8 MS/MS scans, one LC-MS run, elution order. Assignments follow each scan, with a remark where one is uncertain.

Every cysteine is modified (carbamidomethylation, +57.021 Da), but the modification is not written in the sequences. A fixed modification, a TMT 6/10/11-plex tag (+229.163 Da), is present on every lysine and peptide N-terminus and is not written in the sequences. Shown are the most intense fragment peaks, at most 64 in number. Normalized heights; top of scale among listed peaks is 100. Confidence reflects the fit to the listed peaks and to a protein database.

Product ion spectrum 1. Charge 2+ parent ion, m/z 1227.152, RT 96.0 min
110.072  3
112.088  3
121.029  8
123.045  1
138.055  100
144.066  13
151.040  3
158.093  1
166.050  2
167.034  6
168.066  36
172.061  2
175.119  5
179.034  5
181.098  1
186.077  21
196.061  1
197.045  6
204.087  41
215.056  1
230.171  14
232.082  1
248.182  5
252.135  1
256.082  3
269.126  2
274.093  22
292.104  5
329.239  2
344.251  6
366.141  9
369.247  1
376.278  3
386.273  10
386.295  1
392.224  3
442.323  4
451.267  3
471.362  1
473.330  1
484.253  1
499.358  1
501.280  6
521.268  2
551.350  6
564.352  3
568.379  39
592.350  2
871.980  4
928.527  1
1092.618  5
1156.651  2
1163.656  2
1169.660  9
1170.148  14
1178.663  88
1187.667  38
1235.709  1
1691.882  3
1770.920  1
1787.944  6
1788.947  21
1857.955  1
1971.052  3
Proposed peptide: RLS[+79.9663]PPGGSGSGVPGGGPLLPTAGR - 90%
Bond coverage: 6 of 23
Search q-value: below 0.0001
Organism: Mus musculus
Stretches of unproven order: P4-V12, P13-L19, P20-G23
Fragment ions:
110.072  3 unassigned
112.088  3 immonium R-NH3
121.029  8 unassigned
123.045  1 unassigned
138.055  100 unassigned
144.066  13 unassigned
151.040  3 unassigned
158.093  1 y1-NH3
166.050  2 unassigned
167.034  6 unassigned
168.066  36 unassigned
172.061  2 unassigned
175.119  5 y1
179.034  5 unassigned
181.098  1 unassigned
186.077  21 unassigned
196.061  1 unassigned
197.045  6 unassigned
204.087  41 unassigned
215.056  1 unassigned
230.171  14 cleaved tag
232.082  1 unassigned
248.182  5 unassigned
252.135  1 unassigned
256.082  3 unassigned
269.126  2 unassigned
274.093  22 unassigned
292.104  5 unassigned
329.239  2 unassigned
344.251  6 unassigned
366.141  9 unassigned
369.247  1 unassigned
376.278  3 unassigned
386.273  10 b1
386.295  1 unassigned
392.224  3 unassigned
442.323  4 unassigned
451.267  3 unassigned
471.362  1 a2
473.330  1 unassigned
484.253  1 y5-NH3
499.358  1 b2
501.280  6 y5
521.268  2 unassigned
551.350  6 unassigned
564.352  3 unassigned
568.379  39 b3-H3PO4
592.350  2 unassigned
871.980  4 unassigned
928.527  1 unassigned
1092.618  5 y12
1156.651  2 unassigned
1163.656  2 unassigned
1169.660  9 unassigned
1170.148  14 unassigned
1178.663  88 unassigned
1187.667  38 unassigned
1235.709  1 unassigned
1691.882  3 unassigned
1770.920  1 y21-NH3
1787.944  6 y21
1788.947  21 unassigned
1857.955  1 unassigned
1971.052  3 unassigned

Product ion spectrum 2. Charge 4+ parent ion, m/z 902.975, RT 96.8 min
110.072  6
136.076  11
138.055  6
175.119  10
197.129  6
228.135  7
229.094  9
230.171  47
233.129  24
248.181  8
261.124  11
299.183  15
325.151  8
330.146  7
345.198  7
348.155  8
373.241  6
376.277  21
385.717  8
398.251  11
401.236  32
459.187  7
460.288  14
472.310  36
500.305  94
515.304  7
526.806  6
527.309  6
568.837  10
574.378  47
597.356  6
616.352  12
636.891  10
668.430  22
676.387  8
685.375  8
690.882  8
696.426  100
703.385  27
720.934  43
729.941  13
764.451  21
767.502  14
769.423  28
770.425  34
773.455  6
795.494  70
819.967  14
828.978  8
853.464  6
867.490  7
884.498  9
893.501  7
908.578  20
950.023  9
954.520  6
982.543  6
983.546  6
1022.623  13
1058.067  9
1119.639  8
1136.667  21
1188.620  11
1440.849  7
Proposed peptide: GNVPVVLNNPYSENEQSPASGKQS[+79.9663]PTK - 85% or GNVPVVLNNPYSENEQSPAS[+79.9663]GKQSPTK - 10%
Localization is not certain.
Bond coverage: 10 of 26
Organism: Mus musculus
Stretches of unproven order: G1-N2, P10-S24, P25-T26
Fragment ions for the first candidate:
110.072  6 unassigned
136.076  11 immonium Y
138.055  6 unassigned
175.119  10 unassigned
197.129  6 int(VP)
228.135  7 int(LN)
229.094  9 int(NN)
230.171  47 cleaved tag
233.129  24 int(PY-CO)
248.181  8 unassigned
261.124  11 int(PY)
299.183  15 unassigned
325.151  8 unassigned
330.146  7 int(PYS-H2O)
345.198  7 unassigned
348.155  8 int(PYS)
373.241  6 a2
376.277  21 y1
385.717  8 unassigned
398.251  11 unassigned
401.236  32 b2
459.187  7 int(NEQS)
460.288  14 unassigned
472.310  36 a3
500.305  94 b3
515.304  7 unassigned
526.806  6 unassigned
527.309  6 unassigned
568.837  10 unassigned
574.378  47 y3
597.356  6 b4
616.352  12 unassigned
636.891  10 y8-H3PO4++
668.430  22 a5
676.387  8 unassigned
685.375  8 unassigned
690.882  8 unassigned
696.426  100 b5
703.385  27 unassigned
720.934  43 y10-H3PO4++
729.941  13 unassigned
764.451  21 y11-H3PO4++
767.502  14 a6
769.423  28 unassigned
770.425  34 unassigned
773.455  6 unassigned
795.494  70 b6
819.967  14 unassigned
828.978  8 unassigned
853.464  6 unassigned
867.490  7 unassigned
884.498  9 unassigned
893.501  7 unassigned
908.578  20 b7
950.023  9 y14-H3PO4++
954.520  6 unassigned
982.543  6 unassigned
983.546  6 unassigned
1022.623  13 b8
1058.067  9 y16-H3PO4++
1119.639  8 b9-NH3
1136.667  21 b9
1188.620  11 unassigned
1440.849  7 y10-H3PO4

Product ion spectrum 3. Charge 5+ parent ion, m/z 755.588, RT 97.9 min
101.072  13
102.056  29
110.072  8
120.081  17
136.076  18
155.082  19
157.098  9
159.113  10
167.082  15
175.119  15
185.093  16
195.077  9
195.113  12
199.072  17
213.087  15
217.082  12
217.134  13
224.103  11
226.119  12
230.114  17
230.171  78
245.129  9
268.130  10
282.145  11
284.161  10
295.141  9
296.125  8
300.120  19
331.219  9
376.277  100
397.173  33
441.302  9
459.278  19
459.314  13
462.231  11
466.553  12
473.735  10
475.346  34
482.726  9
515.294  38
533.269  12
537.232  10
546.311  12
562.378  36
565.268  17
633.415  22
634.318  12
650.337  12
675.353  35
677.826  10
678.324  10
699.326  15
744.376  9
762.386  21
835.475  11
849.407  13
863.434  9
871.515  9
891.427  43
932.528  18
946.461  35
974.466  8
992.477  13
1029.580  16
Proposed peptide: TQSESETQESLT[+79.9663]PSEVTKPFPPSDASVK - 50% or TQSESETQES[+79.9663]LTPSEVTKPFPPSDASVK - 25% or TQSESETQESLTPS[+79.9663]EVTKPFPPSDASVK - 15% or TQSESETQESLTPSEVT[+79.9663]KPFPPSDASVK - 10%
Localization is not certain.
Organism: Mus musculus
Fragment ions for the first candidate:
101.072  13 immonium Q
102.056  29 immonium E
110.072  8 unassigned
120.081  17 immonium F
136.076  18 unassigned
155.082  19 unassigned
157.098  9 int(PS-CO)
159.113  10 unassigned
167.082  15 int(PS-H2O)
175.119  15 unassigned
185.093  16 int(PS)
195.077  9 unassigned
195.113  12 int(PP)
199.072  17 int(SE-H2O)
213.087  15 unassigned
217.082  12 int(SE)
217.134  13 int(PF-CO)
224.103  11 unassigned
226.119  12 unassigned
230.114  17 int(TQ)
230.171  78 cleaved tag
245.129  9 int(PF)
268.130  10 unassigned
282.145  11 int(PPS)
284.161  10 unassigned
295.141  9 unassigned
296.125  8 unassigned
300.120  19 int(PSD)
331.219  9 b1
376.277  100 y1
397.173  33 int(PPSD)
441.302  9 int(TK-H2O)
459.278  19 b2
459.314  13 int(TK)
462.231  11 unassigned
466.553  12 unassigned
473.735  10 unassigned
475.346  34 y2
482.726  9 unassigned
515.294  38 y8++
533.269  12 unassigned
537.232  10 unassigned
546.311  12 b3
562.378  36 y3
565.268  17 unassigned
633.415  22 y4
634.318  12 unassigned
650.337  12 unassigned
675.353  35 b4
677.826  10 unassigned
678.324  10 unassigned
699.326  15 unassigned
744.376  9 b5-H2O
762.386  21 b5
835.475  11 y6
849.407  13 unassigned
863.434  9 a6
871.515  9 int(PSEVTK)
891.427  43 b6
932.528  18 y7
946.461  35 unassigned
974.466  8 b7-H2O
992.477  13 b7
1029.580  16 y8

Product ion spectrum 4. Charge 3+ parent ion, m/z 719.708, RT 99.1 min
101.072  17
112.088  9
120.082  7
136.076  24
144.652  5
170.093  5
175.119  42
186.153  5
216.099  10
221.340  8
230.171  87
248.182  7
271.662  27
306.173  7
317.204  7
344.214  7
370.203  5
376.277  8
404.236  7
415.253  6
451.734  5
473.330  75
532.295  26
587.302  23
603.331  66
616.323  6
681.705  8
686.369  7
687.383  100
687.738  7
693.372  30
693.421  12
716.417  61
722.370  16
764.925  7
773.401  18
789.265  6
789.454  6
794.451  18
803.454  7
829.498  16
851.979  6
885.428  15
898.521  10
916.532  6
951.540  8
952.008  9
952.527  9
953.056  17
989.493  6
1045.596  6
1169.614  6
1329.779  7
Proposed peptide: SSQALLSQLYQS[+79.9663]PNRR - 99%
Bond coverage: 9 of 15
Organism: Mus musculus
Stretches of unproven order: Q8-S12, P13-R15
Fragment ions:
101.072  17 immonium Q
112.088  9 immonium R-NH3
120.082  7 unassigned
136.076  24 immonium Y
144.652  5 unassigned
170.093  5 unassigned
175.119  42 y1
186.153  5 unassigned
216.099  10 unassigned
221.340  8 unassigned
230.171  87 cleaved tag
248.182  7 unassigned
271.662  27 y4++
306.173  7 y5-H3PO4++
317.204  7 b1
344.214  7 unassigned
370.203  5 y6-H3PO4++
376.277  8 unassigned
404.236  7 b2
415.253  6 unassigned
451.734  5 y7-H3PO4++
473.330  75 unassigned
532.295  26 b3
587.302  23 unassigned
603.331  66 b4
616.323  6 unassigned
681.705  8 unassigned
686.369  7 unassigned
687.383  100 unassigned
687.738  7 unassigned
693.372  30 unassigned
693.421  12 unassigned
716.417  61 b5
722.370  16 unassigned
764.925  7 unassigned
773.401  18 unassigned
789.265  6 unassigned
789.454  6 unassigned
794.451  18 unassigned
803.454  7 unassigned
829.498  16 b6
851.979  6 unassigned
885.428  15 unassigned
898.521  10 b7-H2O
916.532  6 b7
951.540  8 unassigned
952.008  9 unassigned
952.527  9 unassigned
953.056  17 unassigned
989.493  6 unassigned
1045.596  6 unassigned
1169.614  6 unassigned
1329.779  7 unassigned

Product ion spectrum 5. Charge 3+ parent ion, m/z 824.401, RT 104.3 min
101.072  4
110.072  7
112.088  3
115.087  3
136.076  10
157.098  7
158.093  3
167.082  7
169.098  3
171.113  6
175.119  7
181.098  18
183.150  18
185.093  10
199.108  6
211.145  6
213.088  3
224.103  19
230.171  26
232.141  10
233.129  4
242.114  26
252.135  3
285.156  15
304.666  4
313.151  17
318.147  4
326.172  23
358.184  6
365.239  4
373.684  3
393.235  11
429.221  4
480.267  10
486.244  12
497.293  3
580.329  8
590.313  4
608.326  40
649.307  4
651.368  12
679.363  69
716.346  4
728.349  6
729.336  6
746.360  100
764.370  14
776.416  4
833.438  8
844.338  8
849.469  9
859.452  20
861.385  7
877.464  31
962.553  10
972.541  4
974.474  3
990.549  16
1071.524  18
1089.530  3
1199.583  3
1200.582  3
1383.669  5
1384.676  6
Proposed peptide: YSQAPTLPSGAPLDPYGAGS[+79.9663]GR - 99%
Bond coverage: 10 of 21
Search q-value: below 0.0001
Organism: Mus musculus
Stretches of unproven order: P8-D14, P15-S20
Fragment ions:
101.072  4 immonium Q
110.072  7 unassigned
112.088  3 immonium R-NH3
115.087  3 unassigned
136.076  10 immonium Y
157.098  7 int(PS-CO)
158.093  3 y1-NH3
167.082  7 int(PS-H2O)
169.098  3 int(AP)
171.113  6 int(PT-CO)
175.119  7 y1
181.098  18 int(PT-H2O)
183.150  18 int(LP-CO)
185.093  10 int(PS)
199.108  6 int(PT)
211.145  6 int(LP)
213.088  3 int(DP)
224.103  19 int(PSG-H2O)
230.171  26 cleaved tag
232.141  10 y2
233.129  4 unassigned
242.114  26 int(PSG)
252.135  3 unassigned
285.156  15 unassigned
304.666  4 unassigned
313.151  17 int(PSGA)
318.147  4 int(PYG)
326.172  23 int(PLD)
358.184  6 y4-H3PO4
365.239  4 a1
373.684  3 y8-H3PO4++
393.235  11 b1
429.221  4 y5-H3PO4
480.267  10 b2
486.244  12 y6-H3PO4
497.293  3 unassigned
580.329  8 a3
590.313  4 b3-H2O
608.326  40 b3
649.307  4 y7-H3PO4
651.368  12 a4
679.363  69 b4
716.346  4 unassigned
728.349  6 unassigned
729.336  6 unassigned
746.360  100 y8-H3PO4
764.370  14 unassigned
776.416  4 b5
833.438  8 unassigned
844.338  8 y8
849.469  9 a6
859.452  20 b6-H2O
861.385  7 y9-H3PO4
877.464  31 b6
962.553  10 a7
972.541  4 b7-H2O
974.474  3 y10-H3PO4
990.549  16 b7
1071.524  18 y11-H3PO4
1089.530  3 unassigned
1199.583  3 y13-H3PO4
1200.582  3 y13-H3PO4 iso1
1383.669  5 y15-H3PO4
1384.676  6 y15-H3PO4 iso1

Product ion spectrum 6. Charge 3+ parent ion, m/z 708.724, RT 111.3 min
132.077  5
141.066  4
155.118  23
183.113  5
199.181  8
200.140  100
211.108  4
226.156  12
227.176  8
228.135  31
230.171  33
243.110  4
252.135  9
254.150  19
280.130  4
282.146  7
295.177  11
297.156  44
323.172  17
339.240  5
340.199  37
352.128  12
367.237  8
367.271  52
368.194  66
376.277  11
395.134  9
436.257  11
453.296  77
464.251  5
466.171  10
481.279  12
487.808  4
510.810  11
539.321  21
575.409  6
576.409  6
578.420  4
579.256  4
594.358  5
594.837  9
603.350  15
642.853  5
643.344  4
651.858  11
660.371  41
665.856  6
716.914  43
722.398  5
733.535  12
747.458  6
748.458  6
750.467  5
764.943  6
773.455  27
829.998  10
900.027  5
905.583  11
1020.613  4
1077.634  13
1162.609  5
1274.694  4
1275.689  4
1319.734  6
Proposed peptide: M[+15.9949]SDILLELLCVSEK - 30% or MSDTAVADTRRLNSK with an M+1 precursor - 10%
More than one peptide fits the precursor and some of the fragments.
Fragment ions for the first candidate:
132.077  5 unassigned
141.066  4 unassigned
155.118  23 unassigned
183.113  5 unassigned
199.181  8 unassigned
200.140  100 unassigned
211.108  4 unassigned
226.156  12 unassigned
227.176  8 unassigned
228.135  31 unassigned
230.171  33 cleaved tag
243.110  4 unassigned
252.135  9 unassigned
254.150  19 unassigned
280.130  4 unassigned
282.146  7 unassigned
295.177  11 unassigned
297.156  44 unassigned
323.172  17 unassigned
339.240  5 unassigned
340.199  37 unassigned
352.128  12 unassigned
367.237  8 unassigned
367.271  52 unassigned
368.194  66 unassigned
376.277  11 y1
395.134  9 unassigned
436.257  11 unassigned
453.296  77 unassigned
464.251  5 unassigned
466.171  10 unassigned
481.279  12 unassigned
487.808  4 unassigned
510.810  11 unassigned
539.321  21 y7++
575.409  6 unassigned
576.409  6 unassigned
578.420  4 unassigned
579.256  4 b3
594.358  5 unassigned
594.837  9 y8-H2O++
603.350  15 unassigned
642.853  5 unassigned
643.344  4 unassigned
651.858  11 y9-NH3++
660.371  41 y9++
665.856  6 unassigned
716.914  43 y10++
722.398  5 unassigned
733.535  12 unassigned
747.458  6 unassigned
748.458  6 unassigned
750.467  5 unassigned
764.943  6 y11-NH3++
773.455  27 y11++
829.998  10 unassigned
900.027  5 unassigned
905.583  11 unassigned
1020.613  4 unassigned
1077.634  13 y7
1162.609  5 unassigned
1274.694  4 unassigned
1275.689  4 unassigned
1319.734  6 y9

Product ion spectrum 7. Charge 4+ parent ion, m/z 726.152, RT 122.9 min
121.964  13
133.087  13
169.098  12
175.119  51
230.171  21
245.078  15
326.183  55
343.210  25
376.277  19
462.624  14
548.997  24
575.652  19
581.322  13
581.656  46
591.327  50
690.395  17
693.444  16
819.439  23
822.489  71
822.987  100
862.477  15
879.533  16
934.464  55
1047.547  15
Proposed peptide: KKGS[+79.9663]ISDGSNILDEVTFPAR - 40% or KKGSIS[+79.9663]DGSNILDEVTFPAR - 40% or KKGSISDGS[+79.9663]NILDEVTFPAR - 5%
Localization is not certain.
Organism: Mus musculus
Fragment ions for the first candidate:
121.964  13 unassigned
133.087  13 unassigned
169.098  12 int(PA)
175.119  51 y1
230.171  21 cleaved tag
245.078  15 int(DE)
326.183  55 y3-NH3
343.210  25 y3
376.277  19 unassigned
462.624  14 unassigned
548.997  24 unassigned
575.652  19 unassigned
581.322  13 b10+++
581.656  46 unassigned
591.327  50 y5
690.395  17 y6
693.444  16 b7-H3PO4++
819.439  23 y7
822.489  71 b10-H3PO4++
822.987  100 b10-H3PO4++ iso1
862.477  15 b10-H2O++
879.533  16 unassigned
934.464  55 y8
1047.547  15 y9

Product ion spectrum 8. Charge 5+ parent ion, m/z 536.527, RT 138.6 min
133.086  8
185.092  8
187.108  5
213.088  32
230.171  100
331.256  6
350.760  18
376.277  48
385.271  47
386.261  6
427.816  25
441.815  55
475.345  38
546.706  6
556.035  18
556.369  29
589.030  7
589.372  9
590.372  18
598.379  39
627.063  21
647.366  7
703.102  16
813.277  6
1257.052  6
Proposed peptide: KLS[+79.9663]LPTDLKPDLDVK - 99%
Bond coverage: 5 of 14
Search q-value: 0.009
Organism: Mus musculus
Stretches of unproven order: K1-L2, S3-D7, L8-L12
Fragment ions:
133.086  8 unassigned
185.092  8 int(PD-CO)
187.108  5 unassigned
213.088  32 int(PD)
230.171  100 cleaved tag
331.256  6 unassigned
350.760  18 b2++
376.277  48 y1
385.271  47 b3-H3PO4++
386.261  6 unassigned
427.816  25 unassigned
441.815  55 b4-H3PO4++
475.345  38 y2
546.706  6 unassigned
556.035  18 unassigned
556.369  29 unassigned
589.030  7 unassigned
589.372  9 unassigned
590.372  18 y3
598.379  39 b7-H3PO4++
627.063  21 unassigned
647.366  7 b7++
703.102  16 unassigned
813.277  6 unassigned
1257.052  6 unassigned

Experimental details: The biological source of the sample is Mus musculus. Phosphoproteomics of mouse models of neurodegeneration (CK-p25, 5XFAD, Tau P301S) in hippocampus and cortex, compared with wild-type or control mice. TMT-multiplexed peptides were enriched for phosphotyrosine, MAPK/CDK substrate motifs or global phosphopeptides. Experimental condition: method: TMT labelled, phosphopeptide enrichment, LC-MS/MS. The protease here was trypsin. Fragmentation mode: HCD.